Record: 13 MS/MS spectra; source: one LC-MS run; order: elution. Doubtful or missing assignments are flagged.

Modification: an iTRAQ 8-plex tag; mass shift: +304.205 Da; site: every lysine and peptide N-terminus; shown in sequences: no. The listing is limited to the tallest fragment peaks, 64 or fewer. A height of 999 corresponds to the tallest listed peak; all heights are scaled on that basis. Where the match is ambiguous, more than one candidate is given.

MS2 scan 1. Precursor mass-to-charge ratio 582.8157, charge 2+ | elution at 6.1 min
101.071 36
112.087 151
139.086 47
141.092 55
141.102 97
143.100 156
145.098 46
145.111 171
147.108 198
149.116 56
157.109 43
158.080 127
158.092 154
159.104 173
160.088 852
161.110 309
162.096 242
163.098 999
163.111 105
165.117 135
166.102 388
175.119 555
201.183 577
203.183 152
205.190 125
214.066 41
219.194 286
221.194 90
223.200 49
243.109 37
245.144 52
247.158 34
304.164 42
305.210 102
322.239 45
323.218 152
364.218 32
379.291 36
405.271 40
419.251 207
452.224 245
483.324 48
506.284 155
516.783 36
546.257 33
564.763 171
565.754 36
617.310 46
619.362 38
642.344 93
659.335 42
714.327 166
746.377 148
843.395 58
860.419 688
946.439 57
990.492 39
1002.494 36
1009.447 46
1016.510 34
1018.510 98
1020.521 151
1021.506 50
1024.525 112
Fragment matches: 175.119 [y1 +R] | 304.164 [y2 +E] | 546.257 [y4 +NQ] | 659.335 [y5 +I] | 746.377 [y6 +S] | 419.251 [b1 +N] | 506.284 [b2 +S] | 619.362 [b3 +I] | 990.492 [b6 +NQE] | 158.092 [y1-NH3] | 101.071 [Imm-Q] | 112.087 [Imm-R-NH3] | 305.210 [intact tag]
Best match: NSINQER, 80%; alternatively NSLNQER, 10%
Leucine and isoleucine cannot be told apart here.

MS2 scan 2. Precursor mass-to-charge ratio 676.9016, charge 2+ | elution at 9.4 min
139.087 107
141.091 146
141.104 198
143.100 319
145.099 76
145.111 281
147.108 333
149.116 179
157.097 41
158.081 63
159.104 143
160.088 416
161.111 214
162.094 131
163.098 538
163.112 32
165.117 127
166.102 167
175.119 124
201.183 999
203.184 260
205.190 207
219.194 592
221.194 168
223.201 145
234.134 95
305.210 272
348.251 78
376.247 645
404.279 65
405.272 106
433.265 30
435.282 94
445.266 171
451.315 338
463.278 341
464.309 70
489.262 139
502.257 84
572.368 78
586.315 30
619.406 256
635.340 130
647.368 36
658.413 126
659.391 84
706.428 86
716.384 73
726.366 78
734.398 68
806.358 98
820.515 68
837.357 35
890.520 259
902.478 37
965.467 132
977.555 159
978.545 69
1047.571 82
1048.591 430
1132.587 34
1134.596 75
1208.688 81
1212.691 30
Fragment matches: 451.315 [y1 +K] | 619.406 [y3 +PA] | 706.428 [y4 +S] | 890.520 [y6 +PS] | 977.555 [y7 +S] | 376.247 [b1 +A] | 463.278 [b2 +S] | 647.368 [b4 +PS] | 734.398 [b5 +S] | 902.478 [b7 +PA] | 445.266 [b2-H2O] | 716.384 [b5-H2O] | 348.251 [a1] | 435.282 [a2] | 305.210 [intact tag]
Best match: ASPSSPAK, 99%
Organism: Acanthochromis polyacanthus

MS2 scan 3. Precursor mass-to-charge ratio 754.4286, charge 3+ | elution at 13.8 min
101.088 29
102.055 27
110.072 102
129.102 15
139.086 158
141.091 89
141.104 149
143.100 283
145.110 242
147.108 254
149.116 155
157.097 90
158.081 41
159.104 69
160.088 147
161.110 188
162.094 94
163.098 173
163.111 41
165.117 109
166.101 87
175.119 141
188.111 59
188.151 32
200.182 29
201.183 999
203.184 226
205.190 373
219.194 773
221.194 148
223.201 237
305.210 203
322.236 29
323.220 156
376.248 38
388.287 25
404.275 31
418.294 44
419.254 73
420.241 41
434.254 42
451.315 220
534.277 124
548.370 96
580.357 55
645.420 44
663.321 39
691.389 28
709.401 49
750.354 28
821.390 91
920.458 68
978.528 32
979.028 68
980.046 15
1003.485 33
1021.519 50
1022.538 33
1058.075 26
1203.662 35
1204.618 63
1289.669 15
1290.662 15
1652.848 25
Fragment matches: 451.315 [y1 +K] | 580.357 [y2 +E] | 709.401 [y3 +E] | 419.254 [b1 +N] | 534.277 [b2 +D] | 663.321 [b3 +E] | 750.354 [b4 +S] | 821.390 [b5 +A] | 920.458 [b6 +V] | 691.389 [y3-H2O] | 1003.485 [b7-H2O] | 102.055 [Imm-E] | 305.210 [intact tag]
Best match: NDESAVTVKEEK, 90%
Organism: Acanthochromis polyacanthus

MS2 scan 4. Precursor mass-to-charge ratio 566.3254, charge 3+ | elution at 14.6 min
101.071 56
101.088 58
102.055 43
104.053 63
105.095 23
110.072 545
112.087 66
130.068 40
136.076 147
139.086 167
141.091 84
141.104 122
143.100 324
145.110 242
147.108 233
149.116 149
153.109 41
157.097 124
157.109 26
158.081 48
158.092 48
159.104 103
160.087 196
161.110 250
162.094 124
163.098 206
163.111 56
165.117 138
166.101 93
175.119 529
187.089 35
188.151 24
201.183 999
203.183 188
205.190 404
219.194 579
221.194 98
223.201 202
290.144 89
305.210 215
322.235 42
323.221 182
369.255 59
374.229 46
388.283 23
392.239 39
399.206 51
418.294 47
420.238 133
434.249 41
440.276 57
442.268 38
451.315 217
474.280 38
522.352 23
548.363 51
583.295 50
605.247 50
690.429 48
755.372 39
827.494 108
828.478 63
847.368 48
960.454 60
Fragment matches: 175.119 [y1 +R] | 290.144 [y2 +D] | 605.247 [y5 +GEE] | 847.368 [y7 +LE] | 960.454 [y8 +L] | 369.255 [b1(2+) +K] | 158.092 [y1-NH3] | 102.055 [Imm-E] | 112.087 [Imm-R-NH3] | 305.210 [intact tag]
Best match: KLLEGEEDR, 90%

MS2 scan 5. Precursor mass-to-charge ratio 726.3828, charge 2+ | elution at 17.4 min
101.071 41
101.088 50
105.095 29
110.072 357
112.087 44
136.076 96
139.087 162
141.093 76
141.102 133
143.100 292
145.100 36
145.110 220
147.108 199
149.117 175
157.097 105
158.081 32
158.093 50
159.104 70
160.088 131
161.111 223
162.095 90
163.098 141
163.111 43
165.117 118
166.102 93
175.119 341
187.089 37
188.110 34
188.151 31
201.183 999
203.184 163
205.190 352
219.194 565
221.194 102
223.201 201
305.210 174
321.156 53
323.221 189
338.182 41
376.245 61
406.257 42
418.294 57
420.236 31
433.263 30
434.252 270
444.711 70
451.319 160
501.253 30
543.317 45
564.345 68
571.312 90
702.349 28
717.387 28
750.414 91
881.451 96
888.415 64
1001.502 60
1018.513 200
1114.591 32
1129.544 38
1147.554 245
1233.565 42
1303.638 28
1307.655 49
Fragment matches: 175.119 [y1 +R] | 338.182 [y2 +Y] | 564.345 [y4 +IL] | 750.414 [y6 +GE] | 881.451 [y7 +M] | 1018.513 [y8 +H] | 434.252 [b1 +E] | 571.312 [b2 +H] | 702.349 [b3 +M] | 888.415 [b5 +GE] | 444.711 [b5(2+)] | 1001.502 [b6 +I] | 501.253 [b6(2+)] | 1114.591 [b7 +L] | 158.093 [y1-NH3] | 321.156 [y2-NH3] | 406.257 [a1] | 543.317 [a2] | 717.387 [parent-H2O(2+)] | 110.072 [Imm-H] | 112.087 [Imm-R-NH3] | 136.076 [Imm-Y] | 305.210 [intact tag]
Best match: EHMGEILYR, 99%
Organism: Acanthochromis polyacanthus

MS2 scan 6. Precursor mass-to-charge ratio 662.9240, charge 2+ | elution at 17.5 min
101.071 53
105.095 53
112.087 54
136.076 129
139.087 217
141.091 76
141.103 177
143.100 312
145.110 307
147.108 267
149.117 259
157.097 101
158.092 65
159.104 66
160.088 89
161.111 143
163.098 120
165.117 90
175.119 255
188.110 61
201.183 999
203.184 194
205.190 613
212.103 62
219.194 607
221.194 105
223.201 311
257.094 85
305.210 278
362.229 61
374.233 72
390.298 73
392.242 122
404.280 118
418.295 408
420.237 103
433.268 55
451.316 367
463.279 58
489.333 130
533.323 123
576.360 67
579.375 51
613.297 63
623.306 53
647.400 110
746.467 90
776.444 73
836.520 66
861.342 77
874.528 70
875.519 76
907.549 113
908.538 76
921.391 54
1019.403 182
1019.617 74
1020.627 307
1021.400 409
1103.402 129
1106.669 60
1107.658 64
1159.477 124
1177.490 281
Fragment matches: 451.316 [y1 +K] | 579.375 [y2 +Q] | 907.549 [y6] | 418.295 [b1 +L] | 489.333 [b2 +A] | 576.360 [b3 +S] | 647.400 [b4 +A] | 746.467 [b5 +V] | 874.528 [b6 +Q] | 390.298 [a1] | 101.071 [Imm-Q] | 305.210 [intact tag]
Best match: LASAVQK, 90%

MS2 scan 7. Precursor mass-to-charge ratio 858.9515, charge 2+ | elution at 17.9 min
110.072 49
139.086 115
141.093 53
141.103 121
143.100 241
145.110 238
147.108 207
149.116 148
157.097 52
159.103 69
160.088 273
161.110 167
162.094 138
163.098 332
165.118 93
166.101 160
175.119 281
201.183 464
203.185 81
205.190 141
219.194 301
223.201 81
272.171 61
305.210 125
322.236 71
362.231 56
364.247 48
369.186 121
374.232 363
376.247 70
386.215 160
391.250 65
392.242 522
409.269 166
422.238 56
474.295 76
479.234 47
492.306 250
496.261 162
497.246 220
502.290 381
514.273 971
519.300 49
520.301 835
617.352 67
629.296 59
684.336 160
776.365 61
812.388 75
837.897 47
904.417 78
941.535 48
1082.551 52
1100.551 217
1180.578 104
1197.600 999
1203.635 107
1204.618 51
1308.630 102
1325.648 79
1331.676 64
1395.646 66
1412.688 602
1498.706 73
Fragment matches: 175.119 [y1 +R] | 386.215 [y3 +PN] | 514.273 [y4 +Q] | 629.296 [y5 +D] | 776.365 [y6 +F] | 904.417 [y7 +Q] | 1100.551 [y9 +PV] | 1197.600 [y10 +P] | 1325.648 [y11 +Q] | 392.242 [b1 +S] | 520.301 [b2 +Q] | 617.352 [b3 +P] | 941.535 [b6 +PVQ] | 1203.635 [b8 +FD] | 1331.676 [b9 +Q] | 369.186 [y3-NH3] | 496.261 [y4-H2O] | 497.246 [y4-NH3] | 1082.551 [y9-H2O] | 1180.578 [y10-NH3] | 1308.630 [y11-NH3] | 502.290 [b2-H2O] | 364.247 [a1] | 492.306 [a2] | 422.238 [int. QPPV] | 684.336 [int. PPVQFD] | 305.210 [intact tag]
Best match: SQPPVQFDQPNR, 99%

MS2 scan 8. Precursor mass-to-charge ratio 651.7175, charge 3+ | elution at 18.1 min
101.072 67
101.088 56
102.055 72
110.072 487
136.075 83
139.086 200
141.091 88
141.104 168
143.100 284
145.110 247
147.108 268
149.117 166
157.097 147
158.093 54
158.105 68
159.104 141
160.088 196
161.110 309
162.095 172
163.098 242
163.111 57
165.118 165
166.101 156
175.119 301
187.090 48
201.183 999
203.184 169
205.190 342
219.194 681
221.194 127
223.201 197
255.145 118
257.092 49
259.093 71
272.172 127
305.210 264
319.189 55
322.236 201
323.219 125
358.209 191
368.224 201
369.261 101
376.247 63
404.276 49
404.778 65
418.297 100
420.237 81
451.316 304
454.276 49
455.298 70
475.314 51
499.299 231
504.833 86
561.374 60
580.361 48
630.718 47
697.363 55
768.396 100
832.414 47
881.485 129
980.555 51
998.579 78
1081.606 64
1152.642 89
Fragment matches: 175.119 [y1 +R] | 272.172 [y2 +P] | 499.299 [y4 +QV] | 369.261 [b1(2+) +K] | 404.778 [b2(2+) +A] | 455.298 [b3(2+) +T] | 504.833 [b4(2+) +V] | 561.374 [b5(2+) +L] | 158.093 [y1-NH3] | 255.145 [y2-NH3] | 697.363 [y6-CH4SO] | 768.396 [y7-CH4SO] | 881.485 [y8-CH4SO] | 980.555 [y9-CH4SO] | 1081.606 [y10-CH4SO] | 1152.642 [y11-CH4SO] | 101.072 [Imm-Q] | 305.210 [intact tag]
Best match: KATVLAM[+15.9949]DQVPR, 90%
Organism: Acanthochromis polyacanthus

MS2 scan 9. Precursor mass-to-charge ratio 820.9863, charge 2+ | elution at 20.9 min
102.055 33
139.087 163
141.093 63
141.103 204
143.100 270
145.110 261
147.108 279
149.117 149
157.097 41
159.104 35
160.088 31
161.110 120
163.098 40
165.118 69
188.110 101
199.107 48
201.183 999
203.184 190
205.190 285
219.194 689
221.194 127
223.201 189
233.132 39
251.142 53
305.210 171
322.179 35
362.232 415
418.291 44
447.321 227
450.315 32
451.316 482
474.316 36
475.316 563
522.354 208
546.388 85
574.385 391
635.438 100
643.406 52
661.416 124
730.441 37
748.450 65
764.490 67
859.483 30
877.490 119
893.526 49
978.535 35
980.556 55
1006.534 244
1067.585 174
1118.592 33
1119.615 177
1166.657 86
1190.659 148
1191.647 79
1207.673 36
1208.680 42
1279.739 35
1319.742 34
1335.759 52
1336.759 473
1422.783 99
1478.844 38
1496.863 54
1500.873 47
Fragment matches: 451.316 [y1 +K] | 522.354 [y2 +A] | 635.438 [y3 +L] | 893.526 [y5 +EE] | 980.556 [y6 +S] | 1067.585 [y7 +S] | 1166.657 [y8 +V] | 1279.739 [y9 +L] | 362.232 [b1 +G] | 475.316 [b2 +L] | 574.385 [b3 +V] | 661.416 [b4 +S] | 748.450 [b5 +S] | 877.490 [b6 +E] | 1006.534 [b7 +E] | 1119.615 [b8 +L] | 1190.659 [b9 +A] | 643.406 [b4-H2O] | 730.441 [b5-H2O] | 859.483 [b6-H2O] | 447.321 [a2] | 546.388 [a3] | 978.535 [a7] | 102.055 [Imm-E] | 305.210 [intact tag]
Best match: GLVSSEELAK, 99%
Organism: Acanthochromis polyacanthus

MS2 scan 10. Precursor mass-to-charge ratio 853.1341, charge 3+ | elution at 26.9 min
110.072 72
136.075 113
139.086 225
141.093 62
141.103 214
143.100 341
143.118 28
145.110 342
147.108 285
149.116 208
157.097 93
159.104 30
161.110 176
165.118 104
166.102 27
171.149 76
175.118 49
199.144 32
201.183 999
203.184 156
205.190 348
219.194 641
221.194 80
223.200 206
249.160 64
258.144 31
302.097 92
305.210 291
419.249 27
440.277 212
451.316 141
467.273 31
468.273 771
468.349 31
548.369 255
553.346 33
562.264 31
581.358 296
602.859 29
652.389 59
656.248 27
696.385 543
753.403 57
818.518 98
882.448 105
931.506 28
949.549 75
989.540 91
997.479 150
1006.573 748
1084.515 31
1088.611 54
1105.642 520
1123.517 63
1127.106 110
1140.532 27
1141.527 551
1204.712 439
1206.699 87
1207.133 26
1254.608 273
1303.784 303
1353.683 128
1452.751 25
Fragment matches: 451.316 [y1 +K] | 548.369 [y2 +P] | 818.518 [y4 +NR] | 949.549 [y5 +M] | 1006.573 [y6 +G] | 1105.642 [y7 +V] | 1204.712 [y8 +V] | 602.859 [y8(2+)] | 1303.784 [y9 +V] | 652.389 [y9(2+)] | 931.506 [y15(2+)] | 468.273 [b1 +Y] | 581.358 [b2 +L] | 696.385 [b3 +D] | 753.403 [b4 +G] | 882.448 [b5 +E] | 997.479 [b6 +D] | 1084.515 [b7 +S] | 1141.527 [b8 +G] | 1254.608 [b9 +I] | 1353.683 [b10 +V] | 1452.751 [b11 +V] | 989.540 [y6-NH3] | 1088.611 [y7-NH3] | 1123.517 [b8-H2O] | 440.277 [a1] | 157.097 [int. VG] | 171.149 [int. VV-CO] | 199.144 [int. VV] | 258.144 [int. SGI] | 302.097 [int. DGE] | 136.075 [Imm-Y] | 305.210 [intact tag]
Best match: YLDGEDSGIVVVGMNRPK, 99%
Organism: Acanthochromis polyacanthus

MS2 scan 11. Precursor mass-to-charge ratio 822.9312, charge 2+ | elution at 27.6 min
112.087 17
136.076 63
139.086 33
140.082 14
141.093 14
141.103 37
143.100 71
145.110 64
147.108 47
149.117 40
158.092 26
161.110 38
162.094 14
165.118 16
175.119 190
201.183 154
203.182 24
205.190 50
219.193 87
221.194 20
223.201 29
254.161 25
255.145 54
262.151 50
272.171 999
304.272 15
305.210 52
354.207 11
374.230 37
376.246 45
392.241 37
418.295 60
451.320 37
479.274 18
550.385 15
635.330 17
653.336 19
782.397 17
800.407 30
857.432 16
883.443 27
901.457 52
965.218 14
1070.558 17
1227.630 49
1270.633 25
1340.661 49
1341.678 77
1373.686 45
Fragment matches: 175.119 [y1 +R] | 272.171 [y2 +P] | 392.241 [b1 +S] | 479.274 [b2 +S] | 653.336 [b4 +SS] | 800.407 [b5 +F] | 901.457 [b6 +T] | 1373.686 [b10] | 158.092 [y1-NH3] | 254.161 [y2-H2O] | 255.145 [y2-NH3] | 635.330 [b4-H2O] | 782.397 [b5-H2O] | 883.443 [b6-H2O] | 112.087 [Imm-R-NH3] | 305.210 [intact tag]
Best match: SSSSFTPFIDPR, 99%

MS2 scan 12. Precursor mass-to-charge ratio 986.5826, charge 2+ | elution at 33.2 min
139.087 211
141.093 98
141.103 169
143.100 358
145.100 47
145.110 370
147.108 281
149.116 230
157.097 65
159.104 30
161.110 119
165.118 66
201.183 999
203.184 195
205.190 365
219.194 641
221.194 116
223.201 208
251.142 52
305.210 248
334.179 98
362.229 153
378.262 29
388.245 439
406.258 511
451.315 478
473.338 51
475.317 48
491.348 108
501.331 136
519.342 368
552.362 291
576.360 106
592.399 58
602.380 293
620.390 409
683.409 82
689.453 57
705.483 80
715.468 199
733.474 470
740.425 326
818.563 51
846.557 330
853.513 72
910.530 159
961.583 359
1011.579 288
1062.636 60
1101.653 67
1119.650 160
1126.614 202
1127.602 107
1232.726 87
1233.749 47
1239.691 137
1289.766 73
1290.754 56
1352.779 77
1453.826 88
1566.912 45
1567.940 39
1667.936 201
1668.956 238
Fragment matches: 451.315 [y1 +K] | 552.362 [y2 +T] | 683.409 [y3 +M] | 740.425 [y4 +G] | 853.513 [y5 +I] | 910.530 [y6 +G] | 1011.579 [y7 +T] | 1126.614 [y8 +D] | 1239.691 [y9 +I] | 1352.779 [y10 +L] | 1453.826 [y11 +T] | 1566.912 [y12 +L] | 406.258 [b1 +T] | 519.342 [b2 +L] | 620.390 [b3 +T] | 733.474 [b4 +L] | 846.557 [b5 +I] | 961.583 [b6 +D] | 1062.636 [b7 +T] | 1119.650 [b8 +G] | 1232.726 [b9 +I] | 1289.766 [b10 +G] | 501.331 [b2-H2O] | 602.380 [b3-H2O] | 715.468 [b4-H2O] | 1101.653 [b8-H2O] | 378.262 [a1] | 491.348 [a2] | 592.399 [a3] | 705.483 [a4] | 818.563 [a5] | 305.210 [intact tag]
Best match: TLTLIDTGIGMTK, 99%

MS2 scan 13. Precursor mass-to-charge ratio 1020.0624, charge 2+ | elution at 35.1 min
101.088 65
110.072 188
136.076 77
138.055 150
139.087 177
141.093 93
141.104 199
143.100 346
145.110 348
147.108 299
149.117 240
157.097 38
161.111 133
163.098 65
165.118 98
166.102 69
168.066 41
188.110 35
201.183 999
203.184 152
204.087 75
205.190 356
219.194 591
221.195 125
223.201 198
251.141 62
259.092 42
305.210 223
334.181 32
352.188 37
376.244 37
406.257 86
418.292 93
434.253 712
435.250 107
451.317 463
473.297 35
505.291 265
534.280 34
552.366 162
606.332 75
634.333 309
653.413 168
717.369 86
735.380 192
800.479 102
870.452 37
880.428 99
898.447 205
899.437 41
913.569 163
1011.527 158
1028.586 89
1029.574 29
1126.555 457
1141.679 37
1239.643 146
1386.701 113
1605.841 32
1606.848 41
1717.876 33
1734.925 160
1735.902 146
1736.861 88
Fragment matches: 451.317 [y1 +K] | 552.366 [y2 +T] | 653.413 [y3 +T] | 800.479 [y4 +F] | 913.569 [y5 +L] | 1028.586 [y6 +D] | 1141.679 [y7 +L] | 1605.841 [y11] | 434.253 [b1 +E] | 505.291 [b2 +A] | 634.333 [b3 +E] | 735.380 [b4 +T] | 898.447 [b5 +Y] | 1011.527 [b6 +L] | 1126.555 [b7 +D] | 1239.643 [b8 +L] | 1386.701 [b9 +F] | 717.369 [b4-H2O] | 880.428 [b5-H2O] | 406.257 [a1] | 606.332 [a3] | 870.452 [a5] | 136.076 [Imm-Y] | 305.210 [intact tag] | 1606.848 [y11 isotope]
Best match: EAETYLDLFTTK, 99%
Organism: Acanthochromis polyacanthus

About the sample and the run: Organism(s): Acanthochromis polyacanthus. Whole brain proteins from AllPrep flow-through, acetone precipitated, urea lysis, trypsin digestion, Sep-Pak desalting, iTRAQ 8-plex labelling of pooled samples, SCX fractionation into 15 fractions, nanoLC-MS/MS on Q Exactive HF, positive mode, top-10 HCD, three technical replicates. The sample: material: whole brain; time: juvenile, 5 weeks old; extract: protein, tryptic peptides, SCX fractionated; mixed channels: control and elevated CO2 (short-term, long-term, inter-generational) for sensitive and tolerant parental phenotypes. Protein cleavage by trypsin. Measurements were performed with Q Exactive HF as the instrument.